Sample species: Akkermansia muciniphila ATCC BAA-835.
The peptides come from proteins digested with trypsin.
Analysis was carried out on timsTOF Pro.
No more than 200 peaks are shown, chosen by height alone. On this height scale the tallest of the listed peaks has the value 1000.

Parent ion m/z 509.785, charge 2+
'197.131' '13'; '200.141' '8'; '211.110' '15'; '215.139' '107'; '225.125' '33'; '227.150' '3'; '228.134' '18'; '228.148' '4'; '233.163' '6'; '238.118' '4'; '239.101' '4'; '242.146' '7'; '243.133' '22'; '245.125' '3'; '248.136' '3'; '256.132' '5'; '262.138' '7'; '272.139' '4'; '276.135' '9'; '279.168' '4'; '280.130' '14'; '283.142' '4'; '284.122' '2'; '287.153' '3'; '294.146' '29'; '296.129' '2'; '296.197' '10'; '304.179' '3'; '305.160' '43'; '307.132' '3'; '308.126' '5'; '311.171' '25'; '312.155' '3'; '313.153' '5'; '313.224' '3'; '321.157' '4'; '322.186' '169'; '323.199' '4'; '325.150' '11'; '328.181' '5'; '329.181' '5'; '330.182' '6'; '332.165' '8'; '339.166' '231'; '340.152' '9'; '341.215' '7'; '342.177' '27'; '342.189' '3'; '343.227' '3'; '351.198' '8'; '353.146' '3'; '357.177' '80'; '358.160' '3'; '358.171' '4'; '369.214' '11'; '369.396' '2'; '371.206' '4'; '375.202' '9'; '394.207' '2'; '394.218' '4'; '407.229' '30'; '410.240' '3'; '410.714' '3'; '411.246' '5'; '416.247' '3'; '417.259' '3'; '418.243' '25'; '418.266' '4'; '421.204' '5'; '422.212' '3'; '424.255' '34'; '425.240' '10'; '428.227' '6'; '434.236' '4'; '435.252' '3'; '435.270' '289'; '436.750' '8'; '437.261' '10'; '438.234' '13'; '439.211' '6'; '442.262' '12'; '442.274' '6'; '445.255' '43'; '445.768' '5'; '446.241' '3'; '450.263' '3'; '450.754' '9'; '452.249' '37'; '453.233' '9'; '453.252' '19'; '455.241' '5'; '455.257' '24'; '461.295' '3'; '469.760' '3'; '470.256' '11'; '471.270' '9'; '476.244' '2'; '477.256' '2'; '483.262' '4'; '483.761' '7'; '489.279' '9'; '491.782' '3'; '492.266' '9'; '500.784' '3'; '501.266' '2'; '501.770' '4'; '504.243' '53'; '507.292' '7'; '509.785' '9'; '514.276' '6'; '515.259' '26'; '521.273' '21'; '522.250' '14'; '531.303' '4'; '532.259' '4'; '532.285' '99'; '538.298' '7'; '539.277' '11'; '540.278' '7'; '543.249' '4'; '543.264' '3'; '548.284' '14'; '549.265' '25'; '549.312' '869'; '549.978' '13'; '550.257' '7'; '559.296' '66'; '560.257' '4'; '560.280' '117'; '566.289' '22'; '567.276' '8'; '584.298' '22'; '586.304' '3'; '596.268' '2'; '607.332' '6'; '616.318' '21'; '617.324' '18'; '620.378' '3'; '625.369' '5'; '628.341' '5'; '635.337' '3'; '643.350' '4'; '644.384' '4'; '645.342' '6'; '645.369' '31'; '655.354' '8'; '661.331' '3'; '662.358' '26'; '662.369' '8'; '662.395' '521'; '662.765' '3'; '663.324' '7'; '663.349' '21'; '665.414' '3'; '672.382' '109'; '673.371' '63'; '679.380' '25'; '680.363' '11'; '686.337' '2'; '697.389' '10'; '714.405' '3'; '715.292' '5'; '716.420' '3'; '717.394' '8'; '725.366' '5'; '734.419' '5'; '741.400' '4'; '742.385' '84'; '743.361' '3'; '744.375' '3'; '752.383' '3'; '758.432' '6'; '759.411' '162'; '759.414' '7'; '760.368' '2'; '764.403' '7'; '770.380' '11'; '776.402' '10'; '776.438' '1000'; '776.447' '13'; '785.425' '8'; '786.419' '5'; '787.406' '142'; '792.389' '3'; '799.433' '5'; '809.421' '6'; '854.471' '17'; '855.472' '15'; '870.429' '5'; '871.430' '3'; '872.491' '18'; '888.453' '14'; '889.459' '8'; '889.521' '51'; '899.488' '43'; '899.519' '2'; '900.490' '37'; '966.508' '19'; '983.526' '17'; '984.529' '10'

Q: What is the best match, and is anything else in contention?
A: ELNLNLFR, very high

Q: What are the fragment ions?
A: 322.186 (y2 +FR) | 435.270 (y3 +L) | 549.312 (y4 +N) | 662.395 (y5 +L) | 776.438 (y6 +N) | 889.521 (y7 +L) | 243.133 (b2 +EL) | 357.177 (b3 +N) | 470.256 (b4 +L) | 584.298 (b5 +N) | 697.389 (b6 +L) | 305.160 (y2-NH3) | 417.259 (y3-H2O) | 418.243 (y3-NH3) | 531.303 (y4-H2O) | 532.285 (y4-NH3) | 645.369 (y5-NH3) | 759.411 (y6-NH3) | 872.491 (y7-NH3) | 436.750 (y7-NH3++) | 225.125 (b2-H2O) | 339.166 (b3-H2O) | 340.152 (b3-NH3) | 452.249 (b4-H2O) | 453.233 (b4-NH3) | 566.289 (b5-H2O) | 567.276 (b5-NH3) | 679.380 (b6-H2O) | 680.363 (b6-NH3) | 215.139 (a2) | 329.181 (a3) | 442.262 (a4) | 500.784 (parent-H2O++) | 509.785 (parent++) | 228.134 (int(LN)) | 341.215 (int(LNL)) | 342.177 (int(NLN)) | 375.202 (int(NLF)) | 455.257 (int(LNLN)) | 453.252 (b4-H2O iso1)